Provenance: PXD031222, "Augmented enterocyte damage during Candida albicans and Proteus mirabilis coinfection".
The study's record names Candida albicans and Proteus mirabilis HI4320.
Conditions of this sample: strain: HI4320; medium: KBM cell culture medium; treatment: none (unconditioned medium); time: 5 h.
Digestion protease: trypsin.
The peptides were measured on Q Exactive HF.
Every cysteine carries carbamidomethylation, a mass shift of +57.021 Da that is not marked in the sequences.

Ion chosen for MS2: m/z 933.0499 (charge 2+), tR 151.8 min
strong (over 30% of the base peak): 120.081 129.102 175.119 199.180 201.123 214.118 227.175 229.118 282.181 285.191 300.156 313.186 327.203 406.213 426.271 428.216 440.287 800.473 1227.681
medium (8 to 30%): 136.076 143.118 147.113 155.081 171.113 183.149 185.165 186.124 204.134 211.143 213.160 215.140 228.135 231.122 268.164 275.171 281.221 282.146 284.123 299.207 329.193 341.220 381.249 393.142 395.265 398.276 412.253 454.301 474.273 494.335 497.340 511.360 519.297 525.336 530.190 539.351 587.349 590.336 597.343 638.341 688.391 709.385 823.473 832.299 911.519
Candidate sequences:
  IIVGGVVPTTQPLALMAGK (0.99)
Modified residues: none
Precursor mass error: -0.2 ppm
Share of listed intensity explained: 52%
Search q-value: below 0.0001
From protein: 4-deoxy-L-threo-5-hexosulose-uronate ketol-isomerase (kduI, B4F1E3)
Observed mass: 1864.085 Da
Order taken from the database: V3-G5, P8-Q11, P12-L13
Peaks accounted for: 147.113 (y1), 204.134 (y2), 275.171 (y3), 406.213 (y4), 519.297 (y5), 590.336 (y6), 800.473 (y8), 1227.681 (y12), 227.175 (b2), 440.287 (b5), 539.351 (b6), 129.102 (y1-H2O), 186.124 (y2-H2O), 199.180 (a2), 511.360 (a6), 214.118 (int. VGG), 282.146 (int. PTT-H2O), 282.181 (int. PLA), 300.156 (int. PTT), 313.186 (int. VGGV), 327.203 (int. IVGG), 395.265 (int. PLAL), 428.216 (int. PTTQ), 597.343 (int. PLALMA)